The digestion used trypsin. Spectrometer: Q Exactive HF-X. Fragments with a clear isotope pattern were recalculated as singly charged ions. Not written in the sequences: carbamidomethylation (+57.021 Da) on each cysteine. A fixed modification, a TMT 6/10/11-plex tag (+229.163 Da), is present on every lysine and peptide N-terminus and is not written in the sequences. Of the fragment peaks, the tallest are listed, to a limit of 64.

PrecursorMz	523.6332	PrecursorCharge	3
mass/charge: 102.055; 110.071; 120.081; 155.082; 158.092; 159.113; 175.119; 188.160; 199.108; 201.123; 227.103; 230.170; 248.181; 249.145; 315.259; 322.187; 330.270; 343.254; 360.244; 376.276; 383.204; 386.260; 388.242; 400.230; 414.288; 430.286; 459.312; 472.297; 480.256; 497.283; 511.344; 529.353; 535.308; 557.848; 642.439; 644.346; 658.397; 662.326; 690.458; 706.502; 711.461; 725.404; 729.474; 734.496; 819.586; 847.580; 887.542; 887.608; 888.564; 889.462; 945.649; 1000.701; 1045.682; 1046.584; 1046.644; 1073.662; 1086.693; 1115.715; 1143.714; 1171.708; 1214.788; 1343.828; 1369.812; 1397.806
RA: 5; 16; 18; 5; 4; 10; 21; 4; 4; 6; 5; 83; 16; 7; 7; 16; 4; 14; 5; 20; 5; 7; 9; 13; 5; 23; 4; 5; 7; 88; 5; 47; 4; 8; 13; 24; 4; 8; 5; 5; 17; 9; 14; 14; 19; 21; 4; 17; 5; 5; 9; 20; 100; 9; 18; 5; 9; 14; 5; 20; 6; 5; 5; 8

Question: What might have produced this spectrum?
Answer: {"LSVISVEDPPQR": 0.99}

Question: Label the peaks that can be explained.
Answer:
497.283	y4
230.170	cleaved tag
529.353	b3
430.286	b2
175.119	y1
711.461	b5-H2O
729.474	b5
343.254	b1
642.439	b4
400.230	y3
249.145	y4 2+
480.256	y4-NH3
315.259	a1
383.204	y3-NH3
102.055	E immonium
511.344	b3-H2O
158.092	y1-NH3

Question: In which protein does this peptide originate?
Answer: Electron transfer flavoprotein subunit beta (ETFB, P38117), residues 222 to 233.

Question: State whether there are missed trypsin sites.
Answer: None.

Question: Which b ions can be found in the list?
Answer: b1, b2, b3, b4 and b5.

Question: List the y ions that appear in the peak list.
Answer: y1, y3 and y4.